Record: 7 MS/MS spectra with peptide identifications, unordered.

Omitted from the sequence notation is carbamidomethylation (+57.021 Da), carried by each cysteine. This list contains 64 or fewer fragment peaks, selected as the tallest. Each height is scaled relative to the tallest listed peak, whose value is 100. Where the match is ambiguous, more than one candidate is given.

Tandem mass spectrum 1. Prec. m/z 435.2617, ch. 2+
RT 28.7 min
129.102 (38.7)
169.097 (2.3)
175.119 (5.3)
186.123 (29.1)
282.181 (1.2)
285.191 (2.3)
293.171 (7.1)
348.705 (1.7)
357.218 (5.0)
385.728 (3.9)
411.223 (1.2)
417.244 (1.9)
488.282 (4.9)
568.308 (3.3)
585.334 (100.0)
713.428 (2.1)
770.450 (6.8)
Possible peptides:
#1 VGKPALER (prob. 99%)
Modified residues: none; Calculated monoisotopic mass: 868.5131 Da; Protein's organism: Homo sapiens; Residues whose order the peaks leave open: L6-E7
What each peak is: a2+ at 129.102 | PA internal at 169.097 | y1+ at 175.119 | GK internal at 186.123 | PAL internal at 282.181 | b3+ at 285.191 | y5++ at 293.171 | y6-NH3++ at 348.705 | y6++ at 357.218 | y7++ at 385.728 | PALE internal at 411.223 | y3+ at 417.244 | y4+ at 488.282 | y5-NH3+ at 568.308 | y5+ at 585.334 | y6+ at 713.428 | y7+ at 770.450

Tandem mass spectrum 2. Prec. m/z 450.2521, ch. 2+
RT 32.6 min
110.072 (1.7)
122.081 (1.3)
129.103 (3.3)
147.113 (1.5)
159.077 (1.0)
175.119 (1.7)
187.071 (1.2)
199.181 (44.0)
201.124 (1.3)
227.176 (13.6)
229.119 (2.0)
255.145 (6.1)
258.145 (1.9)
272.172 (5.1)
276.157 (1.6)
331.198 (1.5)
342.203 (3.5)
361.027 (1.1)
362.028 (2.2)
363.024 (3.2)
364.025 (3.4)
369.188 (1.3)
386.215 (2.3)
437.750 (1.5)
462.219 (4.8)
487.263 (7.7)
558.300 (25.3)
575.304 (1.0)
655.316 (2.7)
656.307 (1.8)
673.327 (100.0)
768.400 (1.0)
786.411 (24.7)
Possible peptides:
#1 ILDATNPR (prob. 99%)
Modified residues: none; Calculated monoisotopic mass: 898.4872 Da; Protein's organism: Homo sapiens; Residues whose order the peaks leave open: none
What each peak is: DA-CO internal at 159.077 | y1+ at 175.119 | DA internal at 187.071 | a2+ at 199.181 | LD-CO internal at 201.124 | b2+ at 227.176 | LD internal at 229.119 | y2-NH3+ at 255.145 | y2+ at 272.172 | b3+ at 342.203 | y3-NH3+ at 369.188 | y3+ at 386.215 | y4+ at 487.263 | y5+ at 558.300 | y6-H2O+ at 655.316 | y6-NH3+ at 656.307 | y6+ at 673.327 | y7-H2O+ at 768.400 | y7+ at 786.411

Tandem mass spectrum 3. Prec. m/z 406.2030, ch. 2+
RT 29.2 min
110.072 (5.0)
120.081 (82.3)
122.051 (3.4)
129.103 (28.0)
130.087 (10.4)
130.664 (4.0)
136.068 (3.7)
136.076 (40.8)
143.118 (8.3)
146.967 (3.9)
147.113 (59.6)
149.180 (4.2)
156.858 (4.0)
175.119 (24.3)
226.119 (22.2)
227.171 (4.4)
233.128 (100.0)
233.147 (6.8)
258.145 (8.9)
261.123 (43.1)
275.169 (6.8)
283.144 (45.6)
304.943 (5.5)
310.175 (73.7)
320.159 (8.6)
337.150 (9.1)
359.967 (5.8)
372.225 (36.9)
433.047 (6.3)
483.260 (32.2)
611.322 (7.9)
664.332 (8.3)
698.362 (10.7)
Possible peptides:
#1 FYEPQK (prob. 95%)
Modified residues: none; Calculated monoisotopic mass: 810.3912 Da; Residues whose order the peaks leave open: Y2-E3
What each peak is: imm F at 120.081 | y1-H2O+ at 129.103 | y1-NH3+ at 130.087 | imm Y at 136.076 | y1+ at 147.113 | PQ internal at 226.119 | y2-NH3+ at 258.145 | y2+ at 275.169 | a2+ at 283.144 | y3+ at 372.225 | y4-H2O+ at 483.260 | y5+ at 664.332

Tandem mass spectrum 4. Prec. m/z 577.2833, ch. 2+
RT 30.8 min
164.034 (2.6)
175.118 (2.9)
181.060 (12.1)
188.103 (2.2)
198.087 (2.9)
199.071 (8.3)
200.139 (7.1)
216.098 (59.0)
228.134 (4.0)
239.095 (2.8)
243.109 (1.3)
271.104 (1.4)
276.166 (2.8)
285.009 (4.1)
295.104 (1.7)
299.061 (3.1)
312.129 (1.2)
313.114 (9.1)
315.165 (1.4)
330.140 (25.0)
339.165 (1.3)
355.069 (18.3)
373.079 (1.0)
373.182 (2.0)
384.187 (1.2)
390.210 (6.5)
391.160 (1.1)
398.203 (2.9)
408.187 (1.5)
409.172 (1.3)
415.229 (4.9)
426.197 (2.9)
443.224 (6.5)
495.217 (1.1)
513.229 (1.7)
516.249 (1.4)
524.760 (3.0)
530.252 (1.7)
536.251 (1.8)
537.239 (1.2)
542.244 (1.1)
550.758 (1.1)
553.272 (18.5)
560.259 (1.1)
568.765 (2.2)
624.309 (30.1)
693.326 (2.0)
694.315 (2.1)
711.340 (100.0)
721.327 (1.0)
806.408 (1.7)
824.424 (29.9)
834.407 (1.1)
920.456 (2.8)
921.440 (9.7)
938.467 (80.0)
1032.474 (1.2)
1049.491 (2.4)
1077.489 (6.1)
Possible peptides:
#1 SQNLSAYNTR (prob. 99%)
Modified residues: none; Calculated monoisotopic mass: 1152.5523 Da; Protein's organism: Homo sapiens; Residues whose order the peaks leave open: S1-Q2
What each peak is: y1+ at 175.118 | a2+ at 188.103 | b2-H2O+ at 198.087 | b2-NH3+ at 199.071 | NL-CO internal at 200.139 | b2+ at 216.098 | NL internal at 228.134 | QN internal at 243.109 | y2+ at 276.166 | b3-H2O+ at 312.129 | b3-NH3+ at 313.114 | NLS internal at 315.165 | b3+ at 330.140 | y3-NH3+ at 373.182 | y3+ at 390.210 | a4+ at 415.229 | b4-NH3+ at 426.197 | b4+ at 443.224 | b5-NH3+ at 513.229 | y9-H2O++ at 524.760 | b5+ at 530.252 | y4-NH3+ at 536.251 | y4+ at 553.272 | prec-NH3++ at 568.765 | y5+ at 624.309 | y6-H2O+ at 693.326 | y6-NH3+ at 694.315 | y6+ at 711.340 | y7-H2O+ at 806.408 | y7+ at 824.424 | y8-H2O+ at 920.456 | y8-NH3+ at 921.440 | y8+ at 938.467 | y9-NH3+ at 1049.491

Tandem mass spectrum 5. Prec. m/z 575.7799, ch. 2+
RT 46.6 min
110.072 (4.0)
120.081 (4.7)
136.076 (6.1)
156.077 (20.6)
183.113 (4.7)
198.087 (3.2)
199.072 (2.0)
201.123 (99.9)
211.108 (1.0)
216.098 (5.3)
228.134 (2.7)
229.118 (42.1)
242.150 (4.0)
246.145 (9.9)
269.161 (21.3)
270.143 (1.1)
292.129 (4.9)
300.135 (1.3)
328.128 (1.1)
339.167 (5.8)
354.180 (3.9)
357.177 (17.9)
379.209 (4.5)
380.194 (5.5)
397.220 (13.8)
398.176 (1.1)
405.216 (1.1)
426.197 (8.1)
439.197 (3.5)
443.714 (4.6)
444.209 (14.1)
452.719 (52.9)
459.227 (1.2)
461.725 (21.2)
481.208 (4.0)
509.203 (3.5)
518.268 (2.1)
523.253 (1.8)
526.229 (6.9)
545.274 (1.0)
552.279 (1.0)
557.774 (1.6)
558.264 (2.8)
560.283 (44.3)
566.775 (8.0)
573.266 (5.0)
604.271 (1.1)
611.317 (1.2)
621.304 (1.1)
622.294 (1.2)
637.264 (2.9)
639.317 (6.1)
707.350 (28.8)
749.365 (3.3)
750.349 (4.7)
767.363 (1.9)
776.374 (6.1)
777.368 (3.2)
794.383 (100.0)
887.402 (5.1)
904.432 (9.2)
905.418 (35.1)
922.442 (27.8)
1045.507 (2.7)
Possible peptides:
#1 DLQSFYQLH (prob. 99%)
Modified residues: none; Calculated monoisotopic mass: 1149.5455 Da; Protein's organism: Homo sapiens; Residues whose order the peaks leave open: none
What each peak is: imm H at 110.072 | imm F at 120.081 | imm Y at 136.076 | y1+ at 156.077 | QS-H2O internal at 198.087 | a2+ at 201.123 | b2-H2O+ at 211.108 | QS internal at 216.098 | b2+ at 229.118 | LQ internal at 242.150 | y2+ at 269.161 | YQ internal at 292.129 | b3-H2O+ at 339.167 | y5++ at 354.180 | b3+ at 357.177 | y3-H2O+ at 379.209 | y3-NH3+ at 380.194 | y3+ at 397.220 | YQL internal at 405.216 | b4-H2O+ at 426.197 | FYQ internal at 439.197 | b4+ at 444.209 | y7-H2O++ at 452.719 | y7++ at 461.725 | y8++ at 518.268 | QSFY internal at 526.229 | FYQL internal at 552.279 | y4+ at 560.283 | prec-H2O++ at 566.775 | b5-H2O+ at 573.266 | y5+ at 707.350 | y6-H2O+ at 776.374 | y6+ at 794.383 | y7-H2O+ at 904.432 | y7-NH3+ at 905.418 | y7+ at 922.442

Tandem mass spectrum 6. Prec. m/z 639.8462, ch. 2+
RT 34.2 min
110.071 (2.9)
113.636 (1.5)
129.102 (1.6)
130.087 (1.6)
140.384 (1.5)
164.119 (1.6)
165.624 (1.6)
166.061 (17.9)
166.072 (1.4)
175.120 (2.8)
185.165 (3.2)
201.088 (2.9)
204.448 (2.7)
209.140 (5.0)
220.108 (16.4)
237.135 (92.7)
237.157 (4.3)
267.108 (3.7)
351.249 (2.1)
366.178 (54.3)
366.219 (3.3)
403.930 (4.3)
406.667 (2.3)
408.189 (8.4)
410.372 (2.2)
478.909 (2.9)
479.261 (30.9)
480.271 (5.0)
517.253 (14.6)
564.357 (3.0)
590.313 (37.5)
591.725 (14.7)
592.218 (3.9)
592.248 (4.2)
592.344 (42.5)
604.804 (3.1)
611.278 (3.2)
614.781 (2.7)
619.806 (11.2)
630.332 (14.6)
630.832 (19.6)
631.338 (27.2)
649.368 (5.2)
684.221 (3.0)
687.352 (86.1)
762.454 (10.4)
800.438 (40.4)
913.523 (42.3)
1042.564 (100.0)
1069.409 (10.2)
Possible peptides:
#1 VHELLGINNNR (prob. 99%)
Modified residues: none; Calculated monoisotopic mass: 1277.6840 Da; Protein's organism: Homo sapiens; Residues whose order the peaks leave open: none
What each peak is: imm H at 110.071 | y1+ at 175.120 | a2+ at 209.140 | b2+ at 237.135 | HE internal at 267.108 | b3+ at 366.178 | b4+ at 479.261 | y4+ at 517.253 | y10++ at 590.313 | b5+ at 592.344 | y5+ at 630.332 | prec-NH3++ at 631.338 | b6+ at 649.368 | y6+ at 687.352 | b7+ at 762.454 | y7+ at 800.438 | y8+ at 913.523 | y9+ at 1042.564

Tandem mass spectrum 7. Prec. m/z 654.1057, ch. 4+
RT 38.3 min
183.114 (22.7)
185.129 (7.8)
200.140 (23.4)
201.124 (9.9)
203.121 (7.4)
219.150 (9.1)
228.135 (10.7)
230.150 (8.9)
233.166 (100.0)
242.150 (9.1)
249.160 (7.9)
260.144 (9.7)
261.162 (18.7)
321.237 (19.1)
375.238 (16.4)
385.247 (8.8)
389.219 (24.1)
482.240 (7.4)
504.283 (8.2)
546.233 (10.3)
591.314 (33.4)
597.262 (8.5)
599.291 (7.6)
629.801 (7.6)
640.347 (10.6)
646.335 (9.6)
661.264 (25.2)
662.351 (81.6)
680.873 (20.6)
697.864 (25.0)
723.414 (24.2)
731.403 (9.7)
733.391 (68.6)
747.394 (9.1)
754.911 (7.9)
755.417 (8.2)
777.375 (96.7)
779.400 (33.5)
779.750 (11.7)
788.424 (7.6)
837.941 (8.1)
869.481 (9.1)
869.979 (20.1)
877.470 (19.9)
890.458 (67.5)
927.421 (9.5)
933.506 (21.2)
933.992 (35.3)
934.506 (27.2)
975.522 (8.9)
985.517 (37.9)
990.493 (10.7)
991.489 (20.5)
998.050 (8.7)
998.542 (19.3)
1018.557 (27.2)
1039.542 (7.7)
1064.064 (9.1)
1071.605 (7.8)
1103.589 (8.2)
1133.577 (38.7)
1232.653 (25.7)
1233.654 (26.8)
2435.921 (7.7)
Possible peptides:
#1 FIQVMKEYLTKVDKLDASESLR (prob. 99%)
Modified residues: none; Calculated monoisotopic mass: 2612.3884 Da; Protein's organism: Homo sapiens; Residues whose order the peaks leave open: V4-M5, S20-R22
What each peak is: SL-H2O internal at 183.114 | QV-CO internal at 200.140 | SL internal at 201.124 | QV internal at 228.135 | TK internal at 230.150 | a2+ at 233.166 | IQ internal at 242.150 | MK internal at 260.144 | b2+ at 261.162 | y3+ at 375.238 | b3+ at 389.219 | y4+ at 504.283 | y5+ at 591.314 | y6+ at 662.351 | y12++ at 680.873 | y13++ at 731.403 | y7+ at 777.375 | y15++ at 869.481 | y8+ at 890.458 | y16++ at 933.992 | y17++ at 998.050 | y9+ at 1018.557 | b8+ at 1039.542 | y10+ at 1133.577 | y11+ at 1232.653 | y21++ at 1233.654

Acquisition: The sample analysed here came from Homo sapiens. Frag. method: HCD.